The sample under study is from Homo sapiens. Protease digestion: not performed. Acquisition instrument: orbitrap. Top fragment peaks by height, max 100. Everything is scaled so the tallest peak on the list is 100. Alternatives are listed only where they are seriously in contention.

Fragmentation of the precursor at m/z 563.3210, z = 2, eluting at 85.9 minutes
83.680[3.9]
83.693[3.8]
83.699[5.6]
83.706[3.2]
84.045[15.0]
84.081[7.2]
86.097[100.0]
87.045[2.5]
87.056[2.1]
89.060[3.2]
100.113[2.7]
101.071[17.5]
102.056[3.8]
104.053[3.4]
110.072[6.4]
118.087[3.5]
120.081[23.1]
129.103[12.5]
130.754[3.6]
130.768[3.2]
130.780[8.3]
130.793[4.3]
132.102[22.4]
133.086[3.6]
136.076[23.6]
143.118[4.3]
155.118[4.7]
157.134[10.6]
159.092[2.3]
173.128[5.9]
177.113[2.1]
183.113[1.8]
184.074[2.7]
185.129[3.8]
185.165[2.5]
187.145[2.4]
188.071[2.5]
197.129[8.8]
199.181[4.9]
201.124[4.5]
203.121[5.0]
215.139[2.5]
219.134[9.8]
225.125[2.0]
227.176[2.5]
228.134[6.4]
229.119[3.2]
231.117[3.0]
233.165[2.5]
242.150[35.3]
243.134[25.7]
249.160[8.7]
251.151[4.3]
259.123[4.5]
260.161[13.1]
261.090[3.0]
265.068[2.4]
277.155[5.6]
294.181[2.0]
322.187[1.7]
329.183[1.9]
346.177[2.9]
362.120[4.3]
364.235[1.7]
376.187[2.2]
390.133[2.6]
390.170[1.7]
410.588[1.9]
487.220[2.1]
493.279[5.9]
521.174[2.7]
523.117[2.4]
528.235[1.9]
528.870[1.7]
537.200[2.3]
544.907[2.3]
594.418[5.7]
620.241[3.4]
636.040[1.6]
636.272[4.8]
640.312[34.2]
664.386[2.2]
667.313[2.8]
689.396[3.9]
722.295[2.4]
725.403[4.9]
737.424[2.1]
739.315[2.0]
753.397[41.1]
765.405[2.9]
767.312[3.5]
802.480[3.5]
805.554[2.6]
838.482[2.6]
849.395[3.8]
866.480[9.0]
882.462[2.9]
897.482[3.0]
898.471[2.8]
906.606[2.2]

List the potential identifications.
HLLEM(ox)LIQL - 99%

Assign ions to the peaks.
| m/z | ion |
|---|---|
| 84.045 | immonium E-H2O |
| 86.097 | immonium L/I |
| 101.071 | immonium Q |
| 102.056 | immonium E |
| 104.053 | immonium M |
| 110.072 | immonium H |
| 132.102 | y1 |
| 242.150 | y2-H2O |
| 243.134 | y2-NH3 |
| 251.151 | b2 |
| 260.161 | y2 |
| 364.235 | b3 |
| 390.170 | LEM(ox) internal |
| 493.279 | b4 |
| 640.312 | b5 |
| 689.396 | b6-CH4SO |
| 725.403 | a6 |
| 753.397 | b6 |
| 802.480 | b7-CH4SO |
| 838.482 | a7 |
| 866.480 | b7 |

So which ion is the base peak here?
m/z 86.097: immonium L/I, the immonium ion of leucine or isoleucine.